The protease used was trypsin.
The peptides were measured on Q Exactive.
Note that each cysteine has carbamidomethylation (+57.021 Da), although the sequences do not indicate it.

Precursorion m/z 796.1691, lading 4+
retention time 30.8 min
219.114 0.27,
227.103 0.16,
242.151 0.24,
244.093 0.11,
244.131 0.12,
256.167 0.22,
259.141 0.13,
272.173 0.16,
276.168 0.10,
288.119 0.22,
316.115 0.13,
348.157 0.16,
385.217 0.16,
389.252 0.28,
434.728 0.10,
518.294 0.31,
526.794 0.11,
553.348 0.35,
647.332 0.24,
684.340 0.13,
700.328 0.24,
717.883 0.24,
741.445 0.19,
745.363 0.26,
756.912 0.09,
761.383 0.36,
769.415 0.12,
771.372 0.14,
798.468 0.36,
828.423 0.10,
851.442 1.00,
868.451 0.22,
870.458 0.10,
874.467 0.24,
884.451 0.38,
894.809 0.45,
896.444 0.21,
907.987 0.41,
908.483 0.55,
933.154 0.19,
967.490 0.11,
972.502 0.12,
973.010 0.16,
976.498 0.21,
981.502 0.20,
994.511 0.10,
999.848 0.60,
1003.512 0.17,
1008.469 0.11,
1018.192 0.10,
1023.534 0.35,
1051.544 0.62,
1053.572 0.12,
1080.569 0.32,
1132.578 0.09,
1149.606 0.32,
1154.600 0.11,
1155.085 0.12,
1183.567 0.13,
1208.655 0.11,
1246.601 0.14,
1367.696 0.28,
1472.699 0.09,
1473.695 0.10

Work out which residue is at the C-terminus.
Arginine (R).

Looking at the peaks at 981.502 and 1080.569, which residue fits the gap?
The match is valine (V): gap 99.067, residue mass 99.068.

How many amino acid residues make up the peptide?
The peptide has 28 residues.

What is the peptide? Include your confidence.
LAAEDIRDPVTGEIIVSRNEEINEELTR, near certain, 99%

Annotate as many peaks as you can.
int. NE 244.093 | b3 256.167 | y2-17 259.141 | y2 276.168 | int. TGE 288.119 | int. AED 316.115 | b7^2+ 385.217 | y3 389.252 | y4 518.294 | y5 647.332 | b13^2+ 684.340 | y12^2+ 745.363 | y6 761.383 | b7 769.415 | y14^2+ 851.442 | y7 874.467 | b8 884.451 | y23^3+ 894.809 | y15^2+ 907.987 | y15^2+ isotope 908.483 | y24^3+ 933.154 | y16^2+ 972.502 | y16^2+ isotope 973.010 | b9 981.502 | y26^3+ 999.848 | y8 1003.512 | y27^3+ 1023.534 | y18^2+ 1051.544 | b10 1080.569 | y20^2+ 1149.606 | b21^2+ 1154.600 | y10 1246.601 | b13 1367.696 | y12-17 1472.699 | y12-17 isotope 1473.695

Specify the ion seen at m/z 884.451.
Identity of m/z 884.451: b8 - the first 8 residues (LAAEDIRD), charge 1+.

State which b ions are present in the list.
b3, b7, b8, b9, b10, b13 and b21.

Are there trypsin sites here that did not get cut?
Cleavage was missed after R7 and R18, for a total of 2.

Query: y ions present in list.
y2, y3, y4, y5, y6, y7, y8, y10, y12, y14, y15, y16, y18, y20, y23, y24, y26 and y27.